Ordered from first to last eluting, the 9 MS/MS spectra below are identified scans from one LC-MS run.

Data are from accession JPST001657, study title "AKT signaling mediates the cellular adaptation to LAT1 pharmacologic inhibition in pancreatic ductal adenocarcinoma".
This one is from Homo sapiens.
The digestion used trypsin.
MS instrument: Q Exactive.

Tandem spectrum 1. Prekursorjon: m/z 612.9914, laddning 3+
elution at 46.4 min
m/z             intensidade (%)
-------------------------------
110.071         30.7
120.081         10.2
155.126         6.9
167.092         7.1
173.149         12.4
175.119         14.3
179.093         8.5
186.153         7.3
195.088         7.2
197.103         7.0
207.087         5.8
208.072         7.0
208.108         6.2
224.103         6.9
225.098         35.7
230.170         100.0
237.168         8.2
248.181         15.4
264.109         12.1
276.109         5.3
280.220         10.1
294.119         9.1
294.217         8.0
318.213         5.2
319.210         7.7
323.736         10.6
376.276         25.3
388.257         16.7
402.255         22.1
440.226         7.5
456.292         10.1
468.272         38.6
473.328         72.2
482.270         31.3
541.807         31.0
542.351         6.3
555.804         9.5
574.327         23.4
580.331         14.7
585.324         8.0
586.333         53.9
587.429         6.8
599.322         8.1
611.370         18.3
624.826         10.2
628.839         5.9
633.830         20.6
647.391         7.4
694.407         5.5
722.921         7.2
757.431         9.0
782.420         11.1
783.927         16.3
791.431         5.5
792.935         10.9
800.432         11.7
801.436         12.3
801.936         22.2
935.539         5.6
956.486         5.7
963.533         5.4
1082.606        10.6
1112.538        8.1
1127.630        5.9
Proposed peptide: [+229.1629]-K[+229.1629]SEC[+57.0215]FSS[+79.9663]PK[+229.1629] (almost certain, 98%)
Formula: C69[13C]12H133N15[15N]3O25PS; Species: Homo sapiens
Assigned peaks:
120.081: Imm-F
230.170: cleaved tag
237.168: y2++
294.217: b1++
376.276: y1
402.255: b3++
473.328: y2
482.270: b4++
542.351: y3-H3PO4
555.804: b5++
580.331: p-H3PO4+++
587.429: b1
599.322: b6++
633.830: b7-H3PO4++
935.539: a4
963.533: b4

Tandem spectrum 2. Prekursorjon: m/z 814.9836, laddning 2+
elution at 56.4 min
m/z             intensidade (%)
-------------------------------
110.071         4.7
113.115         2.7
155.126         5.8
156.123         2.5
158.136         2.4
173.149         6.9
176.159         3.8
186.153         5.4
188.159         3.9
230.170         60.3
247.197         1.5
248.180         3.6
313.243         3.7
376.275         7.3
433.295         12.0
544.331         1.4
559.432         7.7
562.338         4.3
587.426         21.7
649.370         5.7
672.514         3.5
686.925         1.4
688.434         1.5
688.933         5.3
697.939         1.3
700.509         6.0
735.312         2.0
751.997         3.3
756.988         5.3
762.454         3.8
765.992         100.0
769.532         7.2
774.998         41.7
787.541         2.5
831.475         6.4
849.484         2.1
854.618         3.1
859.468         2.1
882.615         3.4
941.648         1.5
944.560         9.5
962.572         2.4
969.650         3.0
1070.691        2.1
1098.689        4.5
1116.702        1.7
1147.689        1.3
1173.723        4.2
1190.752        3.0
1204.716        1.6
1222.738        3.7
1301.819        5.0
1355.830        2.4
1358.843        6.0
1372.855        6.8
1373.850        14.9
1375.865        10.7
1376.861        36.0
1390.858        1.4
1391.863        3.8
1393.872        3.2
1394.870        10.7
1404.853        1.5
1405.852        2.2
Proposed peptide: [+229.1629]-K[+229.1629]LS[+79.9663]LSEGK[+229.1629] (almost certain, 99%)
Formula: C61[13C]12H129N13[15N]3O22P; Species: Homo sapiens
Assigned peaks:
230.170: cleaved tag
376.275: y1
433.295: y2
544.331: y3-H2O
559.432: a1
562.338: y3
587.426: b1
649.370: y4
672.514: a2
700.509: b2
762.454: y5
765.992: p-H3PO4++
769.532: b3-H3PO4
831.475: y6-H3PO4
882.615: b4-H3PO4
944.560: y7-H3PO4
962.572: b4-H2O
969.650: b5-H3PO4
1098.689: b6-H3PO4

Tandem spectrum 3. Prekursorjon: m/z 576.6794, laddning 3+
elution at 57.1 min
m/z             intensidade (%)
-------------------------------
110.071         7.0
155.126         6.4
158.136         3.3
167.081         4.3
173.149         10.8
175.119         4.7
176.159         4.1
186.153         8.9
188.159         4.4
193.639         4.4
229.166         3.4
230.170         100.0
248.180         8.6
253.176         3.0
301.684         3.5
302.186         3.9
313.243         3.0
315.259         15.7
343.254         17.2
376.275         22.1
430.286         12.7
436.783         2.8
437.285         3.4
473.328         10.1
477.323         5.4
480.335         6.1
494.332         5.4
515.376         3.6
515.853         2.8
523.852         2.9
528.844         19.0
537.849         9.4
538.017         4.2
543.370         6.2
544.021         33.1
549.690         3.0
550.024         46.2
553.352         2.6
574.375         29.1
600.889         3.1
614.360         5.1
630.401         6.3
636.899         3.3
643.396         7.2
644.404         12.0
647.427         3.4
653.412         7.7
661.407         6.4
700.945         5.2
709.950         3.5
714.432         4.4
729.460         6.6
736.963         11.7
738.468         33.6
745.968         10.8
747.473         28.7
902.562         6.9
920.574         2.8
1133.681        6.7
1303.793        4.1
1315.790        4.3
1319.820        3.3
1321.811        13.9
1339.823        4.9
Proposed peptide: [+229.1629]-ISLSK[+229.1629]S[+79.9663]PTK[+229.1629] (almost certain, 98%)
Formula: C66[13C]12H138N14[15N]3O23P; Species: Homo sapiens
Assigned peaks:
230.170: cleaved tag
315.259: a1
343.254: b1
376.275: y1
430.286: b2
477.323: y2
494.332: b5++
515.376: a3
528.844: b6-H3PO4++
543.370: b3
544.021: p-H3PO4+++
574.375: y3
600.889: y7-H3PO4++
630.401: b4
643.396: y4-H3PO4
644.404: y8-H3PO4++

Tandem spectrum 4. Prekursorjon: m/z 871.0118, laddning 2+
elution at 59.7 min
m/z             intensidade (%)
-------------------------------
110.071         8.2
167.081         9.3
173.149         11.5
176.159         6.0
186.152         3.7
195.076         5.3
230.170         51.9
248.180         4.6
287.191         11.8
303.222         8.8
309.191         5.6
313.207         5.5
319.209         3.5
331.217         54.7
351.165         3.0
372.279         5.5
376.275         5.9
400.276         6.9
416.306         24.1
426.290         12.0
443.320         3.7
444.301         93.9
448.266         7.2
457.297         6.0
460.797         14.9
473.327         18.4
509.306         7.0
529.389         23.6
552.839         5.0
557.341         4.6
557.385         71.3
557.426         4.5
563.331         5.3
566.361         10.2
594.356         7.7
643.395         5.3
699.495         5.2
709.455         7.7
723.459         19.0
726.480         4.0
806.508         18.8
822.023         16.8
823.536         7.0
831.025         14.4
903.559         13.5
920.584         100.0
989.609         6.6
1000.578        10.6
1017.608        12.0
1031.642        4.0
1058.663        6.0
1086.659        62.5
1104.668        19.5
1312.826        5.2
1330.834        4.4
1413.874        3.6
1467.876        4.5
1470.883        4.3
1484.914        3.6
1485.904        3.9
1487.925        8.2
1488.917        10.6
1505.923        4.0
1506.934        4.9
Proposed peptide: [+229.1629]-TLIPS[+79.9663]PPPRPK[+229.1629] (almost certain, 99%)
Formula: C72[13C]8H136N17[15N]2O21P; Species: Homo sapiens
Assigned peaks:
230.170: cleaved tag
303.222: a1
331.217: b1
376.275: y1
416.306: a2
426.290: b2-H2O
444.301: b2
448.266: int. PPPR
460.797: y6++
473.327: y2
529.389: a3
557.385: b3
709.455: y4-NH3
723.459: b5-H3PO4
726.480: y4
806.508: y5-NH3
822.023: p-H3PO4++
823.536: y5
903.559: y6-NH3
920.584: y6
989.609: y7-H3PO4
1086.659: y8-H3PO4
1312.826: y10-H3PO4

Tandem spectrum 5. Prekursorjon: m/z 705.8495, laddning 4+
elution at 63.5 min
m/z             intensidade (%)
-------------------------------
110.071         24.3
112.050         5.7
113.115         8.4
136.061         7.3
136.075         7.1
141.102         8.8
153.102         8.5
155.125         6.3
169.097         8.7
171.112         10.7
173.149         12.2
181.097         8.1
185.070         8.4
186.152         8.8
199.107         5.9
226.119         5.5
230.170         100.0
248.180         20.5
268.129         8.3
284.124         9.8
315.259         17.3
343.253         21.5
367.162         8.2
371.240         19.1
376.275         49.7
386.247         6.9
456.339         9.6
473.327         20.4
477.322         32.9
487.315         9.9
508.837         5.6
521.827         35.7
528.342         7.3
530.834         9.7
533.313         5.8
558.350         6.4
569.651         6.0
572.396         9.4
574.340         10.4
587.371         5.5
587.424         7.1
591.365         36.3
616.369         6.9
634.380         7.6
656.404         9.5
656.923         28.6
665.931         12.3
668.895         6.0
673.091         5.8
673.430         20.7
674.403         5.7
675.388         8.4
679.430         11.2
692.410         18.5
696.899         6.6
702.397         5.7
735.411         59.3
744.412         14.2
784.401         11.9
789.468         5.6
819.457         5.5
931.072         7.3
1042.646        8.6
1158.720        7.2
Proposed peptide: [+229.1629]-ILC[+57.0215]K[+229.1629]S[+79.9663]PQSDPADT[+79.9663]PTNTK[+229.1629] (almost certain, 98%)
Formula: C106[13C]12H199N26[15N]3O43P2S; Species: Homo sapiens
Assigned peaks:
141.102: int. PA-CO
169.097: int. PA
171.112: int. PT-CO
181.097: int. PT-H2O
199.107: int. PT
226.119: int. PQ
230.170: cleaved tag
284.124: int. DPA
315.259: a1
343.253: b1
376.275: y1
456.339: b2
477.322: y2
487.315: b4++
521.827: b5-H3PO4++
574.340: y3-NH3
591.365: y3
616.369: b3
634.380: b7-H3PO4++
674.403: y4-H2O
675.388: y4-NH3
692.410: y4
735.411: b9-H3PO4++
784.401: b9++
789.468: y5
819.457: b11-H3PO4++
1042.646: b5-H3PO4

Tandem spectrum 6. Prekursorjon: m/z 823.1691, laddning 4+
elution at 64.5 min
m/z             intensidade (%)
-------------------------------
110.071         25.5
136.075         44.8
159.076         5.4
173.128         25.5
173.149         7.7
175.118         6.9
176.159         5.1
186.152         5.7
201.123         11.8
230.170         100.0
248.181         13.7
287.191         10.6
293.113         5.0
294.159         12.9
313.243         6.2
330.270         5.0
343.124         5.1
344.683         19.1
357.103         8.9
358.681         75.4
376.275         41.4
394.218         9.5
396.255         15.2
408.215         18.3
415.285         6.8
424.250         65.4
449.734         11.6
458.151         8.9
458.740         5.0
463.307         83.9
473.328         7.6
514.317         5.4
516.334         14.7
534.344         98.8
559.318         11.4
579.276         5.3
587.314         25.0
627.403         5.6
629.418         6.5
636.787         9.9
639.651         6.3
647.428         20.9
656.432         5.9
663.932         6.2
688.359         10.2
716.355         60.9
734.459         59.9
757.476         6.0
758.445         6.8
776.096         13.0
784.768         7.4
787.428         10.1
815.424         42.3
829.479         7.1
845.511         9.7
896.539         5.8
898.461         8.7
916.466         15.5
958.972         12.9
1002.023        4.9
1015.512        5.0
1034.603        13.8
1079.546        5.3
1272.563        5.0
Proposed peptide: [+229.1629]-GHYEVTGS[+79.9663]DDETGK[+229.1629]LQGSGVSLASK[+229.1629] (highly likely, 95%)
Formula: C129[13C]12H229N33[15N]3O51P; Species: Homo sapiens
Assigned peaks:
110.071: Imm-H
136.075: Imm-Y
159.076: int. TG
173.128: int. VT-CO
201.123: int. VT
230.170: cleaved tag
287.191: b1
293.113: int. YE
294.159: b3++
358.681: b4++
376.275: y1
396.255: a2
408.215: b5++
415.285: int. GK[+229.1629]
424.250: b2
449.734: b6-H2O++
458.740: b6++
463.307: y2
516.334: y3-H2O
534.344: y3
559.318: a3
579.276: b9-H3PO4++
587.314: b3
629.418: y4-H2O
636.787: b10-H3PO4++
647.428: y4
656.432: int. GK[+229.1629]LQ
688.359: a4
716.355: b4
734.459: y5
787.428: a5
815.424: b5
845.511: y13++
898.461: b6-H2O
916.466: b6
958.972: b14-H3PO4++
1015.512: b15-H3PO4++
1034.603: y9
1079.546: b16-H3PO4++
1272.563: b10-H3PO4

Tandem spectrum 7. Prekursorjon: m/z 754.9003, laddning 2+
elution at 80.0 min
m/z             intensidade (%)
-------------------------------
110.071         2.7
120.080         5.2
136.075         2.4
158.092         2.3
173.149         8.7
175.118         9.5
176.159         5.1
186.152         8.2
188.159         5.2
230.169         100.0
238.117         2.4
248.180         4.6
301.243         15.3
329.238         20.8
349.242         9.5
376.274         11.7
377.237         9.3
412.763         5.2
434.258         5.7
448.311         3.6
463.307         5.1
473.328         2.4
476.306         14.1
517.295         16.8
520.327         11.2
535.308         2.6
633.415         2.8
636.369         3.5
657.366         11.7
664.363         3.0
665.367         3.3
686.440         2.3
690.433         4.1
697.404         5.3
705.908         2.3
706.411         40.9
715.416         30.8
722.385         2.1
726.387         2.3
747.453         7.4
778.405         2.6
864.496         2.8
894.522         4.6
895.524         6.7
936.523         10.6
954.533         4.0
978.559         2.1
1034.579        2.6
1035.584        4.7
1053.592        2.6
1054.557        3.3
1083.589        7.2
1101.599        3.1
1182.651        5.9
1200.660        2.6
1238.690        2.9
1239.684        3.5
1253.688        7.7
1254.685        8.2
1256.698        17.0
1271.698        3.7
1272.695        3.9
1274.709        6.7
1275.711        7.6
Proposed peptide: [+229.1629]-FGT[+79.9663]FGGLGSK[+229.1629] (almost certain, 99%)
Formula: C61[13C]8H108N13[15N]2O20P; Species: Homo sapiens
Assigned peaks:
120.080: Imm-F
230.169: cleaved tag
349.242: a1
376.274: y1
377.237: b1
434.258: b2
463.307: y2
517.295: b3-H3PO4
520.327: y3
633.415: y4
664.363: b4-H3PO4
690.433: y5
705.908: p-H3PO4++
747.453: y6
778.405: b6-H3PO4
894.522: y7
1034.579: y9-H3PO4

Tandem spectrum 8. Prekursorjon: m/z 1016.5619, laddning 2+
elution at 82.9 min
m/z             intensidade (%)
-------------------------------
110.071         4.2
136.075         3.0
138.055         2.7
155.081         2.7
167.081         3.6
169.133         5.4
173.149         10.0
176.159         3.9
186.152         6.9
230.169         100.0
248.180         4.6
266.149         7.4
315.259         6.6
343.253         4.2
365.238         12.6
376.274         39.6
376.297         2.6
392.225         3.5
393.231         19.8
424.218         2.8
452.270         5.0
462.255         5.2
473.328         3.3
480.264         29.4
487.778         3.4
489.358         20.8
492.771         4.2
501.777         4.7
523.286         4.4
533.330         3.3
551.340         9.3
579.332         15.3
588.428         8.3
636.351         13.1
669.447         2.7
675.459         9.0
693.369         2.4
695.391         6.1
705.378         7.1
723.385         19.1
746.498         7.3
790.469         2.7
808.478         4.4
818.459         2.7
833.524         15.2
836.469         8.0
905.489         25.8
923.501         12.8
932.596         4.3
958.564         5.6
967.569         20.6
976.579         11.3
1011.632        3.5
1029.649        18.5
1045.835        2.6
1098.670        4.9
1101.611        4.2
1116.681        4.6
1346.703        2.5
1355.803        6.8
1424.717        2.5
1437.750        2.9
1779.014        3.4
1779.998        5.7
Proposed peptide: [+229.1629]-YSVGSLS[+79.9663]PVSASVLK[+229.1629] (almost certain, 99%)
Formula: C83[13C]8H153N18[15N]2O29P; Species: Homo sapiens
Assigned peaks:
136.075: Imm-Y
230.169: cleaved tag
365.238: a1
376.274: y1
393.231: b1
452.270: a2
462.255: b2-H2O
480.264: b2
489.358: y2
551.340: a3
579.332: b3
588.428: y3
636.351: b4
675.459: y4
695.391: a5
705.378: b5-H2O
723.385: b5
746.498: y5
808.478: a6
818.459: b6-H2O
833.524: y6
836.469: b6
905.489: b7-H3PO4
932.596: y7
967.569: p-H3PO4++
1011.632: y8-H2O
1029.649: y8
1098.670: y9-H3PO4
1101.611: b9-H3PO4
1346.703: b12-H3PO4
1355.803: y12-H3PO4

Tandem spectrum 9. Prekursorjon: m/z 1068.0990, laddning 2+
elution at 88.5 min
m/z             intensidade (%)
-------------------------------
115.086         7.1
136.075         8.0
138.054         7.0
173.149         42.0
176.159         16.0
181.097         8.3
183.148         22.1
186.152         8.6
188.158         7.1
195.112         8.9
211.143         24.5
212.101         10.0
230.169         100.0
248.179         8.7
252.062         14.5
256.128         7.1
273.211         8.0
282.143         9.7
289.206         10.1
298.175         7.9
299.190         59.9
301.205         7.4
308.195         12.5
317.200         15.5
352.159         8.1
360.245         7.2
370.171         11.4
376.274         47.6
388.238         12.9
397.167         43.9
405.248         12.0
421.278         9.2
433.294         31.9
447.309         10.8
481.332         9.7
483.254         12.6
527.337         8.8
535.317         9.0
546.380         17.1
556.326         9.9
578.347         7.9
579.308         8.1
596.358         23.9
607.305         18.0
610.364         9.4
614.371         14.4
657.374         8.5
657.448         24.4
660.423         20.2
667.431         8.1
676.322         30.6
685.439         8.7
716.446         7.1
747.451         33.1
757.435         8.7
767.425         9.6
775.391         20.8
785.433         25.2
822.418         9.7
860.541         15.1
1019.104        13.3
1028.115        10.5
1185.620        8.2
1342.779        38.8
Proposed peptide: [+229.1629]-S[+79.9663]PISVPGGSALISNLGK[+229.1629] (almost certain, 99%)
Formula: C86[13C]8H162N21[15N]2O30P; Species: Homo sapiens
Assigned peaks:
212.101: int. PGG
230.169: cleaved tag
298.175: int. PIS
370.171: int. PGGSA
376.274: y1
397.167: b1
433.294: y2
483.254: int. PGGSAL
546.380: y3
579.308: a3
596.358: b4-H3PO4
607.305: b3
614.371: y11-H2O++
660.423: y4
676.322: b4-H2O
747.451: y5
775.391: b5-H2O
860.541: y6
1019.104: p-H3PO4++
1342.779: y12